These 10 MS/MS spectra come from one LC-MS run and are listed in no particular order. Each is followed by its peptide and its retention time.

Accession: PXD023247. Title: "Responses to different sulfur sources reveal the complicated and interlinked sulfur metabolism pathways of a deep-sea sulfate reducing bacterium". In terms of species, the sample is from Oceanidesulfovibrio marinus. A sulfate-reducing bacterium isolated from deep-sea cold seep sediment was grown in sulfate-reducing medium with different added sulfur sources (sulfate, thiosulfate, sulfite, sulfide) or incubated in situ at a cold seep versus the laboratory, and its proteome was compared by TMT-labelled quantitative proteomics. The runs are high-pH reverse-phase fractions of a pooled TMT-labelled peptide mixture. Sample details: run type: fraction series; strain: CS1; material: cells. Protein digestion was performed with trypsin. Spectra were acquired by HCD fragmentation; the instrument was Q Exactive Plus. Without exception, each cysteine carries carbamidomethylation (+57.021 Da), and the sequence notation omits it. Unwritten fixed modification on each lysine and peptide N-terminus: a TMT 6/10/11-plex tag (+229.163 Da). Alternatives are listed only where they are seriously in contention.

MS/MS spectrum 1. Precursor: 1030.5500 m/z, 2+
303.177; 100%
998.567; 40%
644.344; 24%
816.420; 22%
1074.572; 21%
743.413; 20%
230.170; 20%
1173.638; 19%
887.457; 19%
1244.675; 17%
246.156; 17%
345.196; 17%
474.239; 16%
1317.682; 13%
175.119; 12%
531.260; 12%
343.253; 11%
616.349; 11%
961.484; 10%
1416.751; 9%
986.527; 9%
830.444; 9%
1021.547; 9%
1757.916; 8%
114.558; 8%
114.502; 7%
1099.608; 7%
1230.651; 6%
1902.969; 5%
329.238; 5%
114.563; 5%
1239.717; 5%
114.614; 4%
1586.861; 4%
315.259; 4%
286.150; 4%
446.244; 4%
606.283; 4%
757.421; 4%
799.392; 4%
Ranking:
1. DEGIVSMLVAPLSTDQR 0.99
Explained peaks: {"y1": 175.119, "y2": 303.177, "y5": 606.283, "y7": 816.420, "y8": 887.457, "y9": 986.527, "y10": 1099.608, "y11": 1230.651, "y12": 1317.682, "y13": 1416.751, "y15": 1586.861, "b1": 345.196, "b2": 474.239, "b3": 531.260, "b4": 644.344, "b5": 743.413, "b6": 830.444, "b7": 961.484, "b8": 1074.572, "b9": 1173.638, "b10": 1244.675, "b15": 1757.916, "y2-NH3": 286.150, "y7-NH3": 799.392, "a2": 446.244, "a4": 616.349, "precursor-H2O²⁺": 1021.547, "whole tag": 230.170}
Retention time: 56.0 min

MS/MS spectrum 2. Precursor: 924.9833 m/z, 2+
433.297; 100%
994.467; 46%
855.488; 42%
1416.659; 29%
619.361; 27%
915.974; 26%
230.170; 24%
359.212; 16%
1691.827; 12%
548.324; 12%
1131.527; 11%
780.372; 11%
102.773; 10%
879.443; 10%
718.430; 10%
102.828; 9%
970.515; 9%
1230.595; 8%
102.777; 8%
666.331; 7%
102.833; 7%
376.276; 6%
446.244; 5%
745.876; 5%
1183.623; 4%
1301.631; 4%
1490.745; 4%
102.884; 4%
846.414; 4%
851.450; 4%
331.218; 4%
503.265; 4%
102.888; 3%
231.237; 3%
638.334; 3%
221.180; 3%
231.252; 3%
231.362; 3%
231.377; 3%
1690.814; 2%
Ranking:
1. ESGYNVDHVADGK 0.99
Explained peaks: {"y1": 376.276, "y2": 433.297, "y3": 548.324, "y4": 619.361, "y5": 718.430, "y6": 855.488, "y7": 970.515, "y9": 1183.623, "y12": 1490.745, "y12²⁺": 745.876, "b1": 359.212, "b2": 446.244, "b3": 503.265, "b4": 666.331, "b5": 780.372, "b6": 879.443, "b7": 994.467, "b8": 1131.527, "b9": 1230.595, "b10": 1301.631, "b11": 1416.659, "a1": 331.218, "a4": 638.334, "a6": 851.450, "precursor-H2O²⁺": 915.974, "whole tag": 230.170}
Retention time: 19.2 min

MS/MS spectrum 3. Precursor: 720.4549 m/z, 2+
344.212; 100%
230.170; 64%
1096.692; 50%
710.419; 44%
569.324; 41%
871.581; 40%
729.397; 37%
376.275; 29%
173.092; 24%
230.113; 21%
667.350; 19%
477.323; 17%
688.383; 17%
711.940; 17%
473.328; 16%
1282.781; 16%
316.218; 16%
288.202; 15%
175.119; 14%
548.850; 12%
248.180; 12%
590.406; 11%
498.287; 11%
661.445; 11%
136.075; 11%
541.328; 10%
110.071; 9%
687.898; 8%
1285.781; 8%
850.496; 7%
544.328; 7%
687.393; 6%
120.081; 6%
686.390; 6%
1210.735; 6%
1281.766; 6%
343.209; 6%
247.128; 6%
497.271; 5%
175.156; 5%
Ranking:
1. NPGAPLALTK 0.99
Explained peaks: {"y1": 376.275, "y2": 477.323, "y3": 590.406, "y4": 661.445, "y6": 871.581, "y9": 1096.692, "y9²⁺": 548.850, "b1": 344.212, "b3": 498.287, "b4": 569.324, "b7": 850.496, "a1": 316.218, "a4": 541.328, "precursor-NH3²⁺": 711.940, "whole tag": 230.170}
Retention time: 35.2 min

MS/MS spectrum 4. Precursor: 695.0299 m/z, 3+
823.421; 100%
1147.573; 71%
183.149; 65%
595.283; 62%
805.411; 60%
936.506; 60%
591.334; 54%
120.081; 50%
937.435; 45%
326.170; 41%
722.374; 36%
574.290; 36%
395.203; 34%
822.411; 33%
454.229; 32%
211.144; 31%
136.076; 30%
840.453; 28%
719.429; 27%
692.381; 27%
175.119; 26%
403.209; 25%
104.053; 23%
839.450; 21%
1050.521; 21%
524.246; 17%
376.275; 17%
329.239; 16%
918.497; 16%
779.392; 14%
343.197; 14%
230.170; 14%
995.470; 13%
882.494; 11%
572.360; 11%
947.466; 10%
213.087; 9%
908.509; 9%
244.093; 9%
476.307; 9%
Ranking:
1. VFDMTLPLDQVAEGYR 0.99
Explained peaks: {"y1": 175.119, "y3": 395.203, "y4": 524.246, "y5": 595.283, "y7": 822.411, "y8": 937.435, "y9": 1050.521, "y10": 1147.573, "y10²⁺": 574.290, "b1": 329.239, "b2": 476.307, "b3": 591.334, "b4": 722.374, "b5": 823.421, "b6": 936.506, "b5-H2O": 805.411, "b6-H2O": 918.497, "a6": 908.509, "internal-LP-CO": 183.149, "internal-LP": 211.144, "internal-DQ": 244.093, "internal-PLD": 326.170, "internal-PLDQ": 454.229, "Imm-M": 104.053, "Imm-F": 120.081, "Imm-Y": 136.076, "whole tag": 230.170}
Retention time: 56.5 min

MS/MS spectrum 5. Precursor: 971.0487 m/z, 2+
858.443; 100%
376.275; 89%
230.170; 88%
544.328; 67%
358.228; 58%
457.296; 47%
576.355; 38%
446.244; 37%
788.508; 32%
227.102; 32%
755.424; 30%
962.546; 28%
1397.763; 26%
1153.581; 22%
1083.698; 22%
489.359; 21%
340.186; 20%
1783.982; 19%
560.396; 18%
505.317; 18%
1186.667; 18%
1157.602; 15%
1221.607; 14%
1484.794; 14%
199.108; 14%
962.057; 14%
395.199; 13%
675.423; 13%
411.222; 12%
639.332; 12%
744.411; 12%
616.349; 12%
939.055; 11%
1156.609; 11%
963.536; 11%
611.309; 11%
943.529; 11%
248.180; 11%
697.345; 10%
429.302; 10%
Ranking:
1. QVSPNPWDLVAEK 0.99
Explained peaks: {"y1": 376.275, "y2": 505.317, "y3": 576.355, "y4": 675.423, "y5": 788.508, "y8": 1186.667, "y10": 1397.763, "y11": 1484.794, "b1": 358.228, "b2": 457.296, "b3": 544.328, "b5": 755.424, "b8": 1153.581, "a2": 429.302, "whole tag": 230.170}
Retention time: 49.7 min

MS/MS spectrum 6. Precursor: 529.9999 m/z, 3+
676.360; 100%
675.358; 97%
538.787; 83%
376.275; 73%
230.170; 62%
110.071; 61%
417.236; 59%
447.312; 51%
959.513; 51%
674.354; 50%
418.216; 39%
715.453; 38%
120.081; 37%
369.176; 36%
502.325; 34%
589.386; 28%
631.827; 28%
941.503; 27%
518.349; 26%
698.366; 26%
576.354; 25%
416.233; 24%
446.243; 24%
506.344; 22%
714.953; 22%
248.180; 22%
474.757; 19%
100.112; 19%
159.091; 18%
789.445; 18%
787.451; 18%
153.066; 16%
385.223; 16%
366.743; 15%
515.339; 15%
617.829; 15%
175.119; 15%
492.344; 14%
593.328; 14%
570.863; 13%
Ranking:
1. TLAQGSLVAAAK 0.99
Explained peaks: {"y1": 376.275, "y2": 447.312, "y3": 518.349, "y4": 589.386, "b3": 515.339, "b6": 787.451, "whole tag": 230.170}
Retention time: 34.9 min

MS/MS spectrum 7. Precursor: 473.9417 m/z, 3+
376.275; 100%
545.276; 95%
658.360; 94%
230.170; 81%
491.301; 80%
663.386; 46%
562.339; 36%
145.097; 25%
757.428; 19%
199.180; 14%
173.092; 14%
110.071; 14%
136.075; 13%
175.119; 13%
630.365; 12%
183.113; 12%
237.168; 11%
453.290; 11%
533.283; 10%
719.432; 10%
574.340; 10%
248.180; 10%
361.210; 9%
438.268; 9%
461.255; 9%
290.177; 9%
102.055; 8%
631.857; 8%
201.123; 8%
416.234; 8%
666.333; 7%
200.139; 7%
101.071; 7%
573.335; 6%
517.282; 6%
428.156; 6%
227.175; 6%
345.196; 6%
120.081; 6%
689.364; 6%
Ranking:
1. DAEIVTADK 0.99
Explained peaks: {"y1": 376.275, "y2": 491.301, "y3": 562.339, "y4": 663.386, "y6²⁺": 438.268, "b1": 345.196, "b2": 416.234, "b3": 545.276, "b4": 658.360, "b5": 757.428, "a3": 517.282, "a4": 630.365, "internal-TA-CO": 145.097, "internal-TA": 173.092, "internal-VT-H2O": 183.113, "internal-VT": 201.123, "Imm-E": 102.055, "whole tag": 230.170}
Retention time: 25.3 min

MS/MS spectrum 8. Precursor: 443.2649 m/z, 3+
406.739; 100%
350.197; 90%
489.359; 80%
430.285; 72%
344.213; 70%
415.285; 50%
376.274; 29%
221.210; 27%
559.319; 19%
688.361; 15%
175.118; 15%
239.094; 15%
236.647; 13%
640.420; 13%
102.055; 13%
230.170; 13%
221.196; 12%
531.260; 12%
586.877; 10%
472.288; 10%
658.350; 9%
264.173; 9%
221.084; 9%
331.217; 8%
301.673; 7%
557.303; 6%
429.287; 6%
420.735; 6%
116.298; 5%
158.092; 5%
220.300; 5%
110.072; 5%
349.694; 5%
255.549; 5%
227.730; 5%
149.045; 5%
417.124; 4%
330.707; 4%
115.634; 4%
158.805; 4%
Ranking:
1. TVPIESPTVR 0.99
Explained peaks: {"y1": 175.118, "y4": 472.288, "y4²⁺": 236.647, "y5": 559.319, "y6": 688.361, "b1": 331.217, "b2": 430.285, "b4": 640.420, "y1-NH3": 158.092, "Imm-E": 102.055, "whole tag": 230.170}
Retention time: 27.6 min

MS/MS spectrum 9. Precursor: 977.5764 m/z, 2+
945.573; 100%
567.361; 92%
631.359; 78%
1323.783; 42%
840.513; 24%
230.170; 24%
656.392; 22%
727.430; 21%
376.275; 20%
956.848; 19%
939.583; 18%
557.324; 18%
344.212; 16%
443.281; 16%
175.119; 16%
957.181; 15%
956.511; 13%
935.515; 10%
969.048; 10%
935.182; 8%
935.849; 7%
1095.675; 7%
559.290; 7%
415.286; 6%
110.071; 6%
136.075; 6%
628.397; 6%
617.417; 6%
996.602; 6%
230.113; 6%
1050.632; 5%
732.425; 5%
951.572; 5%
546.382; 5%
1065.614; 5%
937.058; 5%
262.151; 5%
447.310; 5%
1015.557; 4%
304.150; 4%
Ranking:
1. NVNVAIVGVLDPM[Oxidation]VIR 0.99
Explained peaks: {"y1": 175.119, "y5": 631.359, "y9": 1015.557, "b1": 344.212, "b2": 443.281, "b3": 557.324, "b4": 656.392, "b5": 727.430, "b6": 840.513, "b7": 939.583, "b8": 996.602, "b9": 1095.675, "b11": 1323.783, "y5-CH4SO": 567.361, "y10-CH4SO": 1050.632, "a2": 415.286, "a4": 628.397, "precursor-CH4SO²⁺": 945.573, "whole tag": 230.170}
Retention time: 54.0 min

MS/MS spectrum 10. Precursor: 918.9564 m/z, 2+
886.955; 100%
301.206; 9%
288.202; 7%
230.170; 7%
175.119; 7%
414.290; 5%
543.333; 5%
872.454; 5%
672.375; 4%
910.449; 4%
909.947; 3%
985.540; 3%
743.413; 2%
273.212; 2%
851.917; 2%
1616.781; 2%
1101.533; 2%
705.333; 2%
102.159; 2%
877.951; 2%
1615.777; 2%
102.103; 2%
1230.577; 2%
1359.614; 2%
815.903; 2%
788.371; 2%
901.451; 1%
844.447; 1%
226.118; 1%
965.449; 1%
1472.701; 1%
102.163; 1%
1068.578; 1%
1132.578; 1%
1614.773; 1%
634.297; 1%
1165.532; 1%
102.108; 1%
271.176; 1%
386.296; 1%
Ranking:
1. ALEEAELM[Oxidation]AGCEIR 0.99
Explained peaks: {"y1": 175.119, "y2": 288.202, "y5": 634.297, "y6": 705.333, "y8": 965.449, "y10": 1165.532, "b1": 301.206, "b2": 414.290, "b3": 543.333, "b4": 672.375, "b5": 743.413, "b6": 872.454, "b7": 985.540, "b8": 1132.578, "y2-NH3": 271.176, "y7-CH4SO": 788.371, "y8-CH4SO": 901.451, "y10-CH4SO": 1101.533, "y11-CH4SO": 1230.577, "y12-CH4SO": 1359.614, "y13-CH4SO": 1472.701, "b8-CH4SO": 1068.578, "a1": 273.212, "a2": 386.296, "precursor-CH4SO²⁺": 886.955, "precursor-H2O²⁺": 909.947, "precursor-NH3²⁺": 910.449, "whole tag": 230.170}
Retention time: 34.2 min